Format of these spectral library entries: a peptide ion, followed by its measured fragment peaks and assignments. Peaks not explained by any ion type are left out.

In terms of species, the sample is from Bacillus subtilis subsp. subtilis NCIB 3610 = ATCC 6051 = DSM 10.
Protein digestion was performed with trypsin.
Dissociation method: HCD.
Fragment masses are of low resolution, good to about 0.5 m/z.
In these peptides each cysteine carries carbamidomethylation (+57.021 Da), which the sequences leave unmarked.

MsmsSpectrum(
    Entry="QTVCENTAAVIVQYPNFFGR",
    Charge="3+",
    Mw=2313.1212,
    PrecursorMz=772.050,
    MZ=np.array([212.06,213.11,230.19,232.21,379.21,450.94,526.21,528.85,537.88,594.44,640.22,737.29,738.29,833.27,887.32,900.38,901.41,957.27,958.33,959.36,975.41,976.37,1011.39,1028.43,1056.46,1057.36,1058.42,1074.42,1075.54,1127.47]),
    I=np.array([10,13,6,11,8,8,6,11,30,13,9,100,56,5,10,54,38,21,21,11,25,16,15,47,10,14,9,15,11,34]),
    assignment=["b2-H2O","b2-NH3","b2","y2","y3","y7 2+","y4","b10-H2O 2+","b10 2+","b11 2+","y5","y6","y6 isotope","b7","b8-NH3","y7","y7 isotope","b9-H2O","b9-NH3","b9-NH3 isotope","b9","b9 isotope","y8-NH3","y8","b10-H2O","b10-NH3","b10-NH3 isotope","b10","b10 isotope","y9"]
)
Confidence: 99%

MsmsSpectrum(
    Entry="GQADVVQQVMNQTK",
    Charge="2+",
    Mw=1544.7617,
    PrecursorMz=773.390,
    MZ=np.array([257.15,344.22,355.18,372.11,454.15,471.08,490.20,542.12,570.16,621.18,720.29,848.24,959.48,976.47,1075.48]),
    I=np.array([49,46,50,41,100,56,57,42,44,68,64,48,42,52,71]),
    assignment=["b3","a4","b4-NH3","b4","b5-NH3","b5","y4","a6","b6","y5","y6","y7","y8-NH3","y8","y9"]
)
Confidence: 99%

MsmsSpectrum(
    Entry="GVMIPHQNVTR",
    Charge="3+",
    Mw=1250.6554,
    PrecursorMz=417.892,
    MZ=np.array([276.14,288.09,375.15,377.87,401.08,426.35,617.27,618.21,754.32,755.37,851.44,852.46]),
    I=np.array([3,4,9,60,5,100,35,10,12,4,30,13]),
    assignment=["y2","b3","y3","y6 2+","b4","y7 2+","y5","y5 isotope","y6","y6 isotope","y7","y7 isotope"]
)
Confidence: 99%

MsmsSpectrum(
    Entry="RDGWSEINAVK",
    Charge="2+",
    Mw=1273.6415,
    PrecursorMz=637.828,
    MZ=np.array([228.11,244.12,246.18,272.14,299.20,317.12,329.10,366.16,422.72,431.18,479.81,515.36,544.20,584.19,585.09,602.16,714.24,731.18,732.34,816.38,827.21,844.31,845.39,941.24,958.36,959.30,1029.45,1030.46,1100.47,1128.49,1129.61]),
    I=np.array([21,7,43,13,9,17,6,8,15,14,14,61,8,7,9,22,11,100,27,14,7,66,13,8,53,24,80,33,39,31,19]),
    assignment=["y2-H2O","a2","y2","b2","y3-H2O","y3","b3","b6 2+","b7 2+","y4","b8 2+","b9 2+ or b4","y5","b5-H2O","b5-NH3","b5","b6-NH3","b6","b6 isotope","a7","b7-NH3","b7","b7 isotope","b8-NH3","b8","b8 isotope","b9","b9 isotope","a10 or y10-H2O","b10","b10 isotope"]
)
Confidence: 99%

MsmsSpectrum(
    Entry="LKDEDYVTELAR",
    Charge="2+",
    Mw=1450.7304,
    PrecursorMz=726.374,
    MZ=np.array([225.12,229.15,242.16,329.16,342.15,357.09,359.18,488.15,589.29,590.30,601.31,669.88,688.41,851.42,852.52,966.60,1095.47,1096.47]),
    I=np.array([17,14,54,16,12,30,34,30,75,13,14,90,87,100,31,98,66,28]),
    assignment=["b2-NH3","y2-NH3","b2","a3","y3-NH3","b3","y3","y4","y5","y5 isotope","b5","y11 2+","y6","y7","y7 isotope","y8","y9","y9 isotope"]
)
Confidence: 99%

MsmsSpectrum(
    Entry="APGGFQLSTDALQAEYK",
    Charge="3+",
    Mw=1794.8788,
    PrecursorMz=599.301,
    MZ=np.array([292.01,310.24,402.16,430.17,439.24,510.28,558.19,559.29,620.12,638.19,639.18,671.27,672.25,751.26,822.48,937.34,974.38,975.39,1045.53,1046.54]),
    I=np.array([27,94,27,26,28,96,100,48,26,97,49,49,28,55,45,43,42,26,36,28]),
    assignment=["y2-H2O","y2","a5","b5 or b9 2+","y3","y4","b6","b6 isotope","y11 2+ or y5-H2O","y5","y5 isotope","b7","b7 isotope","y6","y7","y8","b10","b10 isotope","b11","b11 isotope"]
)
Confidence: 99%